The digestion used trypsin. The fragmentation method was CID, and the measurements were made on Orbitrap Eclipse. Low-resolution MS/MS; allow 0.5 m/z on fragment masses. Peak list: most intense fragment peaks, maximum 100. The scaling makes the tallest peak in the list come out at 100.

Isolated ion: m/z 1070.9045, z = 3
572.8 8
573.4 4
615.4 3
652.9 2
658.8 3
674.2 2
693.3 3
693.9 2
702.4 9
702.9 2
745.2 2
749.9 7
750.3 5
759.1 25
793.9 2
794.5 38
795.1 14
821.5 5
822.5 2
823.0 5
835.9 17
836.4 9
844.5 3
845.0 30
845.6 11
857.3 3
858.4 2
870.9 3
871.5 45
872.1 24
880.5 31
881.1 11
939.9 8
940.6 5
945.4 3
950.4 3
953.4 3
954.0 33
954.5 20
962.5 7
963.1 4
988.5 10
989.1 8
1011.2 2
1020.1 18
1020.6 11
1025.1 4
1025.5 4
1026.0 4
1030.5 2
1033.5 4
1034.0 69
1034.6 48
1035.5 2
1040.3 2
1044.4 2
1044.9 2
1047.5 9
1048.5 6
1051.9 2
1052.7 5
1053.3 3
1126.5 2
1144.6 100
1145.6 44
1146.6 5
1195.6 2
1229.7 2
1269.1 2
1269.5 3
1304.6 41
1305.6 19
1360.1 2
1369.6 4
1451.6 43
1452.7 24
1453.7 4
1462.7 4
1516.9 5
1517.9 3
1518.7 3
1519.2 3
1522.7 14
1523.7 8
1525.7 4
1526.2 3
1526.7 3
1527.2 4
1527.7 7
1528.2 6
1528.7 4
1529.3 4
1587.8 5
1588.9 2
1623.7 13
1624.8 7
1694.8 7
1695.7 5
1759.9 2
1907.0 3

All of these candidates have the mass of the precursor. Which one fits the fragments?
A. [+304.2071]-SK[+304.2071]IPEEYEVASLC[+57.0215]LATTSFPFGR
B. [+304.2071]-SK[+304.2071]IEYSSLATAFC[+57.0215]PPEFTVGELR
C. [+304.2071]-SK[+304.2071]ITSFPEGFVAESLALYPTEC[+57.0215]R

B ([+304.2071]-SK[+304.2071]IEYSSLATAFC[+57.0215]PPEFTVGELR). Match counts for b and y ions: 4 for A, 32 for B and 5 for C.

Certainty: 0.99
Peak assignments: y5 at 573.4, y7 at 821.5, y8 at 950.4, y9 at 1047.5, y10 at 1144.6, y10^2 at 572.8, y11 at 1304.6, y11^2 at 652.9, y12 at 1451.6, y13 at 1522.7, y14 at 1623.7, y15 at 1694.8, b5 at 1229.7, b5^2 at 615.4, b7^2 at 702.4, b8 at 1516.9, b8^2 at 759.1, b9 at 1587.8, b9^2 at 794.5, b10^2 at 845.0, b11^2 at 880.5, b12 at 1907.0, b12^2 at 954.0, b13^2 at 1034.0, b16^2 at 1195.6, b22^2 at 1518.7, y9-17 at 1030.5, y10-18 at 1126.5, b10-18^2 at 835.9, b11-18^2 at 871.5, y7+i at 822.5, y9+i at 1048.5, y10+i at 1145.6, y11+i at 1305.6, y12+i at 1452.7, b8+i at 1517.9, y13+i at 1523.7, b9+i at 1588.9, y14+i at 1624.8, y15+i at 1695.7